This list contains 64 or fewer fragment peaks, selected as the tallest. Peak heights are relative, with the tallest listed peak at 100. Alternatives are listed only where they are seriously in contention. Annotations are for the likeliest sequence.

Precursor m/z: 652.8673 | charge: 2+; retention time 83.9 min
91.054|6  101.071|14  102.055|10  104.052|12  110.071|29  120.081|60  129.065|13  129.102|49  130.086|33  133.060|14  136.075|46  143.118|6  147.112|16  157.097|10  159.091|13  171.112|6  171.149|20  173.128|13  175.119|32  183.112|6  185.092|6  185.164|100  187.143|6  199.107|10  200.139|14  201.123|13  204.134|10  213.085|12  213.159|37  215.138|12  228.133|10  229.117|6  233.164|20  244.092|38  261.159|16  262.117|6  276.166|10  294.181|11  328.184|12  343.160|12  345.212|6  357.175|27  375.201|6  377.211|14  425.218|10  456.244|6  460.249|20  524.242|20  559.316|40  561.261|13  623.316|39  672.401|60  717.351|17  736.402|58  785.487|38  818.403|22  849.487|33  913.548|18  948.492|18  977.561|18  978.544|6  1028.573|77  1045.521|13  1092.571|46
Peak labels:
Q immonium: 101.071
M immonium: 104.052
y1: 175.119
a2: 185.164
b2: 213.159
y2: 276.166
b3: 328.184
int(VDQ): 343.160
int(DQL): 357.175
y3: 377.211
b4: 456.244
y4-CH4SO: 460.249
y4: 524.242
y5-CH4SO: 559.316
y5: 623.316
y6-CH4SO: 672.401
y6: 736.402
y7-CH4SO: 785.487
y7: 849.487
y8-CH4SO: 913.548
y9-CH4SO: 1028.573
y9: 1092.571
Likeliest peptide: LVDQLLVM[Oxidation]TTR 0.99
PTMs: oxidation on M8
Formula: C56H101N15O18S
Theoretical neutral mass: 1303.7170 Da
Error: +2.4 ppm
Matched intensity: 52%
Bonds covered: 9 of 10
Protein match: MYO1 (MEDL_47296, A0A8S3TTT4)
Position in protein: 681-691

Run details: The material is from Mytilus edulis. Enzyme: trypsin. Tandem mass spectra were obtained on Q Exactive.